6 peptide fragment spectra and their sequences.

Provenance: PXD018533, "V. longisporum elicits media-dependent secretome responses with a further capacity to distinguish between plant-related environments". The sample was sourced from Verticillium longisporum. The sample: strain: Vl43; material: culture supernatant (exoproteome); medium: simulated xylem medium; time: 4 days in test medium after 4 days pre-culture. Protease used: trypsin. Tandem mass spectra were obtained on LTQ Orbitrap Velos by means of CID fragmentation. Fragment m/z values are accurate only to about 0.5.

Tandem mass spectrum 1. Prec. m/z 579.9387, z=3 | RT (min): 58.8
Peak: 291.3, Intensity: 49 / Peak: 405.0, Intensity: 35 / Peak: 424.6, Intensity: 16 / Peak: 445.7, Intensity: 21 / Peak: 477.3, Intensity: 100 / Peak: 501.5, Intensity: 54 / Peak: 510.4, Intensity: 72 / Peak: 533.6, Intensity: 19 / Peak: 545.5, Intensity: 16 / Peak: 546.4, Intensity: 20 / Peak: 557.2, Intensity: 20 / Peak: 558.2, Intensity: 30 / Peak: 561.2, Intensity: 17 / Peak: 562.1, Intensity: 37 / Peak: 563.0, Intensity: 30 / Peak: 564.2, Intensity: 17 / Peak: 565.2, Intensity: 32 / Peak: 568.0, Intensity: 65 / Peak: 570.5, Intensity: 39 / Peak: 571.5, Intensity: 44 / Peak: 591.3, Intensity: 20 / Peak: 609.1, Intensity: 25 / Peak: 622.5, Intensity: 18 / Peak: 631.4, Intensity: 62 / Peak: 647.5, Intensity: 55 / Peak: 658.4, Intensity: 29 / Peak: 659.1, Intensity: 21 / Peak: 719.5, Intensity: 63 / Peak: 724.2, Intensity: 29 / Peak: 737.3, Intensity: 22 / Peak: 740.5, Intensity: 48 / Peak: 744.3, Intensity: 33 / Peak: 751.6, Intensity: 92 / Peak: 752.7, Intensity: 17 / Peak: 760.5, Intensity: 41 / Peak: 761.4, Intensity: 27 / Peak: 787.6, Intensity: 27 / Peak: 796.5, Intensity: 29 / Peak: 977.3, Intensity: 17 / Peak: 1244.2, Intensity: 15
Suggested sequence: FAWWGAEENGLWGSK
Chance of being right: 0.99
Also possible: none
Monoisotopic mass: 1736.7947 Da
Peaks accounted for:
Peak: 291.3, Intensity: 49 y3 / Peak: 405.0, Intensity: 35 unknown / Peak: 424.6, Intensity: 16 b7^2+ / Peak: 445.7, Intensity: 21 y8^2+ / Peak: 477.3, Intensity: 100 y4 / Peak: 501.5, Intensity: 54 unknown / Peak: 510.4, Intensity: 72 y9^2+ / Peak: 533.6, Intensity: 19 unknown / Peak: 545.5, Intensity: 16 unknown / Peak: 546.4, Intensity: 20 unknown / Peak: 557.2, Intensity: 20 unknown / Peak: 558.2, Intensity: 30 unknown / Peak: 561.2, Intensity: 17 unknown / Peak: 562.1, Intensity: 37 unknown / Peak: 563.0, Intensity: 30 unknown / Peak: 564.2, Intensity: 17 unknown / Peak: 565.2, Intensity: 32 unknown / Peak: 568.0, Intensity: 65 unknown / Peak: 570.5, Intensity: 39 unknown / Peak: 571.5, Intensity: 44 unknown / Peak: 591.3, Intensity: 20 b4 / Peak: 609.1, Intensity: 25 unknown / Peak: 622.5, Intensity: 18 b11-H2O^2+ / Peak: 631.4, Intensity: 62 b11^2+ / Peak: 647.5, Intensity: 55 y6 / Peak: 658.4, Intensity: 29 y12-H2O^2+ / Peak: 659.1, Intensity: 21 unknown / Peak: 719.5, Intensity: 63 b6 / Peak: 724.2, Intensity: 29 unknown / Peak: 737.3, Intensity: 22 unknown / Peak: 740.5, Intensity: 48 unknown / Peak: 744.3, Intensity: 33 unknown / Peak: 751.6, Intensity: 92 unknown / Peak: 752.7, Intensity: 17 unknown / Peak: 760.5, Intensity: 41 y13^2+ / Peak: 761.4, Intensity: 27 unknown / Peak: 787.6, Intensity: 27 b14-H2O^2+ or y14-NH3^2+ / Peak: 796.5, Intensity: 29 unknown / Peak: 977.3, Intensity: 17 unknown / Peak: 1244.2, Intensity: 15 unknown

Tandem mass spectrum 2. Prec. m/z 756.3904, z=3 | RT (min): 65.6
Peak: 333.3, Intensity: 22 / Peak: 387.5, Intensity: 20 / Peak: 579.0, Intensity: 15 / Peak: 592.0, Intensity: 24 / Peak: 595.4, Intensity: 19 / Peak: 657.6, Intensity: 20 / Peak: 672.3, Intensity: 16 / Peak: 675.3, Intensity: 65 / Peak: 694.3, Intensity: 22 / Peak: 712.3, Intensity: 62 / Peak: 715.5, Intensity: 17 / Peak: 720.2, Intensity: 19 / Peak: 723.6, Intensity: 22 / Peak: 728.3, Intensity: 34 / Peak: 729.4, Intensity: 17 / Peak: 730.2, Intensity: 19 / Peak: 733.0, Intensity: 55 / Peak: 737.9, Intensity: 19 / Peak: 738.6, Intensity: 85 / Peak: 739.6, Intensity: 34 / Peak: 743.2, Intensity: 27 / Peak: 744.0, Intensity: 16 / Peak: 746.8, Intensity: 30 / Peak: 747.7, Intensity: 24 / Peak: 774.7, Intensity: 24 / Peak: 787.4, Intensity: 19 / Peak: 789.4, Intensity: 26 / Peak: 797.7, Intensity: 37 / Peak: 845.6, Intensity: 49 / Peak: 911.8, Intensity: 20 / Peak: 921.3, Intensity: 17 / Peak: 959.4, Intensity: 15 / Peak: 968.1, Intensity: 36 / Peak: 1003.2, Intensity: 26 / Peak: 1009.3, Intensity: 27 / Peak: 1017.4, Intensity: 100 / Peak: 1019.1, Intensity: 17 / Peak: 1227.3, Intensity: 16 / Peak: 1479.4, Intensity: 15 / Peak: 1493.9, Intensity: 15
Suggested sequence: TSSTSIILDGFNWAVNDIVSK
Chance of being right: 0.90
Also possible: none
Monoisotopic mass: 2266.1481 Da
Peaks accounted for:
Peak: 333.3, Intensity: 22 y3 / Peak: 387.5, Intensity: 20 unknown / Peak: 579.0, Intensity: 15 unknown / Peak: 592.0, Intensity: 24 unknown / Peak: 595.4, Intensity: 19 unknown / Peak: 657.6, Intensity: 20 y6-H2O / Peak: 672.3, Intensity: 16 unknown / Peak: 675.3, Intensity: 65 y6 or y12^2+ / Peak: 694.3, Intensity: 22 unknown / Peak: 712.3, Intensity: 62 b13^2+ / Peak: 715.5, Intensity: 17 unknown / Peak: 720.2, Intensity: 19 unknown / Peak: 723.6, Intensity: 22 unknown / Peak: 728.3, Intensity: 34 unknown / Peak: 729.4, Intensity: 17 unknown / Peak: 730.2, Intensity: 19 unknown / Peak: 733.0, Intensity: 55 y13^2+ / Peak: 737.9, Intensity: 19 unknown / Peak: 738.6, Intensity: 85 b14-H2O^2+ / Peak: 739.6, Intensity: 34 unknown / Peak: 743.2, Intensity: 27 unknown / Peak: 744.0, Intensity: 16 unknown / Peak: 746.8, Intensity: 30 unknown / Peak: 747.7, Intensity: 24 unknown / Peak: 774.7, Intensity: 24 y7 / Peak: 787.4, Intensity: 19 unknown / Peak: 789.4, Intensity: 26 y14^2+ / Peak: 797.7, Intensity: 37 unknown / Peak: 845.6, Intensity: 49 y8 / Peak: 911.8, Intensity: 20 b17^2+ / Peak: 921.3, Intensity: 17 unknown / Peak: 959.4, Intensity: 15 unknown / Peak: 968.1, Intensity: 36 b18^2+ / Peak: 1003.2, Intensity: 26 unknown / Peak: 1009.3, Intensity: 27 unknown / Peak: 1017.4, Intensity: 100 b19^2+ / Peak: 1019.1, Intensity: 17 unknown / Peak: 1227.3, Intensity: 16 unknown / Peak: 1479.4, Intensity: 15 unknown / Peak: 1493.9, Intensity: 15 b14

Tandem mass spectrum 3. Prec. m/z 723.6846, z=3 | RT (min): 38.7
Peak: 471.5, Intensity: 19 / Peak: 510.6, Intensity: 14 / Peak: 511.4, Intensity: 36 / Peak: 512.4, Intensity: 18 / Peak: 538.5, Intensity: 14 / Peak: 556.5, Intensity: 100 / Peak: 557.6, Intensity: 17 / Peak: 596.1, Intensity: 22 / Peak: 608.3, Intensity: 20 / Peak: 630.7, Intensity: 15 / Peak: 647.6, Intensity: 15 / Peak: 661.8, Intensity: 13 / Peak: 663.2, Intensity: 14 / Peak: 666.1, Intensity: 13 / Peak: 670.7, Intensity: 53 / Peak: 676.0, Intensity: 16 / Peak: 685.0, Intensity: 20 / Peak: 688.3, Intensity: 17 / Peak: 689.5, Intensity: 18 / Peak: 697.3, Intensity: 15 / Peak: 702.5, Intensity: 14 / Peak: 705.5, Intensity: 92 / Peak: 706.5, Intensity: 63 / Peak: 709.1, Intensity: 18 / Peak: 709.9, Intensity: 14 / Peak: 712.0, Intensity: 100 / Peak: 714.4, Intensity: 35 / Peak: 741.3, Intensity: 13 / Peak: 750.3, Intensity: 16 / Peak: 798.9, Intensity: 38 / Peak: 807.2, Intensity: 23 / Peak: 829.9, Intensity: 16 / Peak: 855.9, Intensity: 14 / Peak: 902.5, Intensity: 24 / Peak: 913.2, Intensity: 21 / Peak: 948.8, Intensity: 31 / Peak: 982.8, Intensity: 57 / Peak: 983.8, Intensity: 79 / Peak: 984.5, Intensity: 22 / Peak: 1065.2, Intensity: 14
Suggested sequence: TTYETPDGSLYTGLNPPAGSK
Chance of being right: 0.90
Also possible: none
Monoisotopic mass: 2168.0273 Da
Peaks accounted for:
Peak: 471.5, Intensity: 19 y10^2+ / Peak: 510.6, Intensity: 14 unknown / Peak: 511.4, Intensity: 36 unknown / Peak: 512.4, Intensity: 18 unknown / Peak: 538.5, Intensity: 14 y6-H2O / Peak: 556.5, Intensity: 100 y6 / Peak: 557.6, Intensity: 17 y6 M+1 / Peak: 596.1, Intensity: 22 unknown / Peak: 608.3, Intensity: 20 unknown / Peak: 630.7, Intensity: 15 unknown / Peak: 647.6, Intensity: 15 unknown / Peak: 661.8, Intensity: 13 unknown / Peak: 663.2, Intensity: 14 unknown / Peak: 666.1, Intensity: 13 unknown / Peak: 670.7, Intensity: 53 y7 / Peak: 676.0, Intensity: 16 unknown / Peak: 685.0, Intensity: 20 b13-H2O^2+ / Peak: 688.3, Intensity: 17 unknown / Peak: 689.5, Intensity: 18 unknown / Peak: 697.3, Intensity: 15 unknown / Peak: 702.5, Intensity: 14 unknown / Peak: 705.5, Intensity: 92 unknown / Peak: 706.5, Intensity: 63 unknown / Peak: 709.1, Intensity: 18 unknown / Peak: 709.9, Intensity: 14 unknown / Peak: 712.0, Intensity: 100 unknown / Peak: 714.4, Intensity: 35 unknown / Peak: 741.3, Intensity: 13 unknown / Peak: 750.3, Intensity: 16 b14^2+ / Peak: 798.9, Intensity: 38 unknown / Peak: 807.2, Intensity: 23 unknown / Peak: 829.9, Intensity: 16 unknown / Peak: 855.9, Intensity: 14 b16^2+ / Peak: 902.5, Intensity: 24 y18^2+ / Peak: 913.2, Intensity: 21 unknown / Peak: 948.8, Intensity: 31 unknown / Peak: 982.8, Intensity: 57 unknown / Peak: 983.8, Intensity: 79 unknown / Peak: 984.5, Intensity: 22 unknown / Peak: 1065.2, Intensity: 14 unknown

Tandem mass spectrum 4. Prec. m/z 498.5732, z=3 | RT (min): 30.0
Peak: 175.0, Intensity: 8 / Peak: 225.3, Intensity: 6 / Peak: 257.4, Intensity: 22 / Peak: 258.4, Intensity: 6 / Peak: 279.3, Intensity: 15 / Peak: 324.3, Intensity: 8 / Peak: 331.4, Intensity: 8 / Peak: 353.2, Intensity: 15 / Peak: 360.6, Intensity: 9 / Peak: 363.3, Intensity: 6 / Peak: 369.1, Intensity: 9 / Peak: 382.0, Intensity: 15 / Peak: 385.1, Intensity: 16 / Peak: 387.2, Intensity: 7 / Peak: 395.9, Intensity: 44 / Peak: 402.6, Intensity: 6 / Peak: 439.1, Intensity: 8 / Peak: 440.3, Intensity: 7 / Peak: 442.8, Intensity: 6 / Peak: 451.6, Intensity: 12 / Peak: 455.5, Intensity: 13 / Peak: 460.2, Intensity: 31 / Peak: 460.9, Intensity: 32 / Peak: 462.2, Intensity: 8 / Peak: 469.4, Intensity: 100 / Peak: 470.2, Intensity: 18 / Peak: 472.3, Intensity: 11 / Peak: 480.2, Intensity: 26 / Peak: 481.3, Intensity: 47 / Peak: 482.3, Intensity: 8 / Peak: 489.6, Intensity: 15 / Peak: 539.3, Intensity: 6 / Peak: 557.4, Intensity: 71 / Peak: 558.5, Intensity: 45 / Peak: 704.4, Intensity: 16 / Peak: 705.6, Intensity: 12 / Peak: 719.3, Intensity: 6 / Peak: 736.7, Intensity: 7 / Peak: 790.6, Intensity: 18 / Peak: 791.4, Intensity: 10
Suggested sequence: SRAEC(+57.02)DAFPEALK
Chance of being right: 0.90
Also possible: none
Monoisotopic mass: 1492.6980 Da
Peaks accounted for:
Peak: 175.0, Intensity: 8 unknown / Peak: 225.3, Intensity: 6 unknown / Peak: 257.4, Intensity: 22 unknown / Peak: 258.4, Intensity: 6 unknown / Peak: 279.3, Intensity: 15 y5^2+ / Peak: 324.3, Intensity: 8 unknown / Peak: 331.4, Intensity: 8 y3 / Peak: 353.2, Intensity: 15 y6^2+ / Peak: 360.6, Intensity: 9 b6^2+ / Peak: 363.3, Intensity: 6 unknown / Peak: 369.1, Intensity: 9 unknown / Peak: 382.0, Intensity: 15 unknown / Peak: 385.1, Intensity: 16 unknown / Peak: 387.2, Intensity: 7 unknown / Peak: 395.9, Intensity: 44 b7^2+ / Peak: 402.6, Intensity: 6 unknown / Peak: 439.1, Intensity: 8 unknown / Peak: 440.3, Intensity: 7 unknown / Peak: 442.8, Intensity: 6 unknown / Peak: 451.6, Intensity: 12 unknown / Peak: 455.5, Intensity: 13 unknown / Peak: 460.2, Intensity: 31 y4 / Peak: 460.9, Intensity: 32 unknown / Peak: 462.2, Intensity: 8 unknown / Peak: 469.4, Intensity: 100 b8^2+ / Peak: 470.2, Intensity: 18 unknown / Peak: 472.3, Intensity: 11 unknown / Peak: 480.2, Intensity: 26 unknown / Peak: 481.3, Intensity: 47 unknown / Peak: 482.3, Intensity: 8 unknown / Peak: 489.6, Intensity: 15 unknown / Peak: 539.3, Intensity: 6 y5-H2O / Peak: 557.4, Intensity: 71 y5 / Peak: 558.5, Intensity: 45 unknown / Peak: 704.4, Intensity: 16 y6 / Peak: 705.6, Intensity: 12 unknown / Peak: 719.3, Intensity: 6 b6 / Peak: 736.7, Intensity: 7 unknown / Peak: 790.6, Intensity: 18 b7 / Peak: 791.4, Intensity: 10 b7 M+1

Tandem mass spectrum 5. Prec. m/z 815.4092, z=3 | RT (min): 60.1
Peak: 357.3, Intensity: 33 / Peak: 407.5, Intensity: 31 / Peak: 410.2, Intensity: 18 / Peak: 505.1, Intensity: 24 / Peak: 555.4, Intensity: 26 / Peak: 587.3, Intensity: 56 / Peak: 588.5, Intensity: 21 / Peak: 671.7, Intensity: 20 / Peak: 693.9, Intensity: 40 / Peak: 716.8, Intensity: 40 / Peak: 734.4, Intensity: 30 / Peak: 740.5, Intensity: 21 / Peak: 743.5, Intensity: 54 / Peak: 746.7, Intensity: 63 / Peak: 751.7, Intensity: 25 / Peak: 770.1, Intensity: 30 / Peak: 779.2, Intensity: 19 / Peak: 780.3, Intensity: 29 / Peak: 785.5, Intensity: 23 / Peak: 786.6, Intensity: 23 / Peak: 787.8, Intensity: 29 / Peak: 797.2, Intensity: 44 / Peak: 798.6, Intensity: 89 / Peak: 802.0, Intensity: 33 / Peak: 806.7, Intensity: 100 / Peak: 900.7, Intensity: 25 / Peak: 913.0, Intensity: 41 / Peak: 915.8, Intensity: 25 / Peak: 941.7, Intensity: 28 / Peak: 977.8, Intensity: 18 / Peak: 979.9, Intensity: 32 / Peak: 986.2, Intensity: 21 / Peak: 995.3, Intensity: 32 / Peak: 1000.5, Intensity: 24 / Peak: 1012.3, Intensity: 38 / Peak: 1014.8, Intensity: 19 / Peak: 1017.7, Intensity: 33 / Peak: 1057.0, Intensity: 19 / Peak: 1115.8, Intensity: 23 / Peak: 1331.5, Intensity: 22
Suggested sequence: EGDSLIYMATHITAQPEIGELR
Chance of being right: 0.90
Also possible: none
Monoisotopic mass: 2443.2053 Da
Peaks accounted for:
Peak: 357.3, Intensity: 33 unknown / Peak: 407.5, Intensity: 31 y7^2+ / Peak: 410.2, Intensity: 18 unknown / Peak: 505.1, Intensity: 24 unknown / Peak: 555.4, Intensity: 26 unknown / Peak: 587.3, Intensity: 56 y5 / Peak: 588.5, Intensity: 21 unknown / Peak: 671.7, Intensity: 20 unknown / Peak: 693.9, Intensity: 40 unknown / Peak: 716.8, Intensity: 40 b13^2+ / Peak: 734.4, Intensity: 30 unknown / Peak: 740.5, Intensity: 21 unknown / Peak: 743.5, Intensity: 54 b14-H2O^2+ / Peak: 746.7, Intensity: 63 unknown / Peak: 751.7, Intensity: 25 unknown / Peak: 770.1, Intensity: 30 unknown / Peak: 779.2, Intensity: 19 unknown / Peak: 780.3, Intensity: 29 unknown / Peak: 785.5, Intensity: 23 unknown / Peak: 786.6, Intensity: 23 unknown / Peak: 787.8, Intensity: 29 unknown / Peak: 797.2, Intensity: 44 unknown / Peak: 798.6, Intensity: 89 unknown / Peak: 802.0, Intensity: 33 unknown / Peak: 806.7, Intensity: 100 unknown / Peak: 900.7, Intensity: 25 unknown / Peak: 913.0, Intensity: 41 unknown / Peak: 915.8, Intensity: 25 y16^2+ / Peak: 941.7, Intensity: 28 y8 / Peak: 977.8, Intensity: 18 unknown / Peak: 979.9, Intensity: 32 unknown / Peak: 986.2, Intensity: 21 b18^2+ / Peak: 995.3, Intensity: 32 unknown / Peak: 1000.5, Intensity: 24 unknown / Peak: 1012.3, Intensity: 38 unknown / Peak: 1014.8, Intensity: 19 b19^2+ / Peak: 1017.7, Intensity: 33 unknown / Peak: 1057.0, Intensity: 19 unknown / Peak: 1115.8, Intensity: 23 unknown / Peak: 1331.5, Intensity: 22 b12

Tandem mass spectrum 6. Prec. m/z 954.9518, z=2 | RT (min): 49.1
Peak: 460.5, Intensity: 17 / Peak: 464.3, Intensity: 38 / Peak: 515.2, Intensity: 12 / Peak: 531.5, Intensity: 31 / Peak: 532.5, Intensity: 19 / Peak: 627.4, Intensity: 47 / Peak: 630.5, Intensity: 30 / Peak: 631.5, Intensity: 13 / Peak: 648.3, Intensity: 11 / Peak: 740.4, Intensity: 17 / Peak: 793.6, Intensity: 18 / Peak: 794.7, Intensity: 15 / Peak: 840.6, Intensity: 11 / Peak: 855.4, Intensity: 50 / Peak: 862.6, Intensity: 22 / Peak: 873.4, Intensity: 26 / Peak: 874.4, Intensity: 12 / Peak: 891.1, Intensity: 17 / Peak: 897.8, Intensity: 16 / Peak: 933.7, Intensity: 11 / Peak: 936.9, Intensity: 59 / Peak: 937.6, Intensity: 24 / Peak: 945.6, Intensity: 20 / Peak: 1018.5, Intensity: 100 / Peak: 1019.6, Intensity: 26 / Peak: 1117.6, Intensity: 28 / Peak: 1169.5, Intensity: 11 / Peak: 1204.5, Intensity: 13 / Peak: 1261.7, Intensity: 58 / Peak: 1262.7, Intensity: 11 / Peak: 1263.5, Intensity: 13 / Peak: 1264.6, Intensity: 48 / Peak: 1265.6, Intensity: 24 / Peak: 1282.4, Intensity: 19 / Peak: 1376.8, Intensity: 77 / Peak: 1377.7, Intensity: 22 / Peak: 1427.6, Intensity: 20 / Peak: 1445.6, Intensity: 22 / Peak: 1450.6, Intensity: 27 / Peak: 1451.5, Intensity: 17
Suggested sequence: GQFTVDGSVYDLYTSTR
Chance of being right: 0.99
Also possible: none
Monoisotopic mass: 1907.8901 Da
Peaks accounted for:
Peak: 460.5, Intensity: 17 unknown / Peak: 464.3, Intensity: 38 y4 / Peak: 515.2, Intensity: 12 b5-H2O / Peak: 531.5, Intensity: 31 unknown / Peak: 532.5, Intensity: 19 unknown / Peak: 627.4, Intensity: 47 y5 / Peak: 630.5, Intensity: 30 b6-H2O / Peak: 631.5, Intensity: 13 b6-H2O M+1 / Peak: 648.3, Intensity: 11 b6 / Peak: 740.4, Intensity: 17 y6 / Peak: 793.6, Intensity: 18 unknown / Peak: 794.7, Intensity: 15 unknown / Peak: 840.6, Intensity: 11 unknown / Peak: 855.4, Intensity: 50 y7 / Peak: 862.6, Intensity: 22 y15^2+ / Peak: 873.4, Intensity: 26 b9-H2O / Peak: 874.4, Intensity: 12 unknown / Peak: 891.1, Intensity: 17 unknown / Peak: 897.8, Intensity: 16 unknown / Peak: 933.7, Intensity: 11 unknown / Peak: 936.9, Intensity: 59 unknown / Peak: 937.6, Intensity: 24 unknown / Peak: 945.6, Intensity: 20 unknown / Peak: 1018.5, Intensity: 100 y8 / Peak: 1019.6, Intensity: 26 y8 M+1 / Peak: 1117.6, Intensity: 28 y9 / Peak: 1169.5, Intensity: 11 b11 / Peak: 1204.5, Intensity: 13 y10 / Peak: 1261.7, Intensity: 58 y11 / Peak: 1262.7, Intensity: 11 y11 M+1 / Peak: 1263.5, Intensity: 13 unknown / Peak: 1264.6, Intensity: 48 b12-H2O / Peak: 1265.6, Intensity: 24 unknown / Peak: 1282.4, Intensity: 19 b12 / Peak: 1376.8, Intensity: 77 y12 / Peak: 1377.7, Intensity: 22 y12 M+1 / Peak: 1427.6, Intensity: 20 b13-H2O / Peak: 1445.6, Intensity: 22 b13 / Peak: 1450.6, Intensity: 27 unknown / Peak: 1451.5, Intensity: 17 unknown